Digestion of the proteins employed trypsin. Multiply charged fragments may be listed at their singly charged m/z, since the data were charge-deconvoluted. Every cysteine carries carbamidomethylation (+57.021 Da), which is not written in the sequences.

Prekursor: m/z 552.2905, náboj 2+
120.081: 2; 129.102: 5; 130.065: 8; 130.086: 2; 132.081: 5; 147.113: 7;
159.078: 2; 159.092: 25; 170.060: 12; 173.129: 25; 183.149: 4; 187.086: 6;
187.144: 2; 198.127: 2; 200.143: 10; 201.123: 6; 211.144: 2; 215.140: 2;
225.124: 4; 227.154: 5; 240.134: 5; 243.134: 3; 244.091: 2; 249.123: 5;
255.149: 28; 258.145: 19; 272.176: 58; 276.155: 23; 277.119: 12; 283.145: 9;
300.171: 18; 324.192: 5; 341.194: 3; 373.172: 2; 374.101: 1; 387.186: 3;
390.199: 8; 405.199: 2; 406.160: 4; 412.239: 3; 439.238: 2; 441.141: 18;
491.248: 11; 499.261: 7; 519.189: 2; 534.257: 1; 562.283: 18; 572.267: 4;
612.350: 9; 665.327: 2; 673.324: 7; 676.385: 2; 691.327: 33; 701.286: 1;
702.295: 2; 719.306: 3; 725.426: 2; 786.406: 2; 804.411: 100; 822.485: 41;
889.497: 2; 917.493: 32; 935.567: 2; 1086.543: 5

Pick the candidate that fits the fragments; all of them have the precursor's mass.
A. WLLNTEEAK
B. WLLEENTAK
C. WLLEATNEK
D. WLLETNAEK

Result: C, WLLEATNEK.

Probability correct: 0.99
Assignments: y_1 147.113; y_2 276.155; y_3 390.199; y_4 491.248; y_5 562.283; y_6 691.327; y_7 804.411; y_8 917.493; b_2 300.171; y_1-H2O 129.102; y_1-NH3 130.086; y_2-H2O 258.145; y_3-NH3 373.172; y_7-H2O 786.406; a_2 272.176; internal LE-CO 215.140; internal LE-H2O 225.124; internal LE 243.134; internal NE 244.091; imm(W) 159.092